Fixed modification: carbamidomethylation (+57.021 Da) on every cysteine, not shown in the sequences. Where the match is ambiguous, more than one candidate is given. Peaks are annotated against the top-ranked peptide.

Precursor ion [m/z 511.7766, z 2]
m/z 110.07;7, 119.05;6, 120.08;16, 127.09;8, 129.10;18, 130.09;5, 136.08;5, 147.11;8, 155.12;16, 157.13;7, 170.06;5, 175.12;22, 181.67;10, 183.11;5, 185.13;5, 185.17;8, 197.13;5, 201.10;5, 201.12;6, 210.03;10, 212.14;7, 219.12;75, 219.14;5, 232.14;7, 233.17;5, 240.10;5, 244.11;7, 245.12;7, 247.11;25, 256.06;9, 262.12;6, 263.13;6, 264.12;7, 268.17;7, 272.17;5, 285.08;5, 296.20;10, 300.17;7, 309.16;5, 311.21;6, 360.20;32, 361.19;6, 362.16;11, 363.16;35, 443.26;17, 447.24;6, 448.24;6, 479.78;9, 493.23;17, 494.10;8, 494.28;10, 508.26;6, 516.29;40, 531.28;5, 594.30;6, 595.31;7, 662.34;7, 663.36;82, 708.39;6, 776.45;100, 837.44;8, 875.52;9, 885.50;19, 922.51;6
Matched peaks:
y7: 776.45
y6: 663.36
a2: 219.12
y5: 516.29
b3: 360.20
b2: 247.11
y1: 175.12
immonium F: 120.08
b3-CH4SO: 296.20
y8: 875.52
p-CH4SO(2+): 479.78
y2: 232.14
b2-CH4SO: 183.11
Best candidate: M[Oxidation]VLFGQVGR
Confidence in the match: 99%
Elemental formula: C45H75N13O12S
Precursor error: +0.7 ppm
Matched intensity: 51%
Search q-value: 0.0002
Protein match: Acetylglutamate kinase (argB, P9WQ01)
Residues: 103-111
Species: Mycobacterium tuberculosis
Measured neutral mass: 1021.539 Da

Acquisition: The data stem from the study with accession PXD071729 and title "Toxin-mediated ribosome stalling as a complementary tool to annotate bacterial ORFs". The sample comes from Mycobacterium tuberculosis H37Rv. Cleaved with trypsin. Data acquired on Orbitrap Eclipse.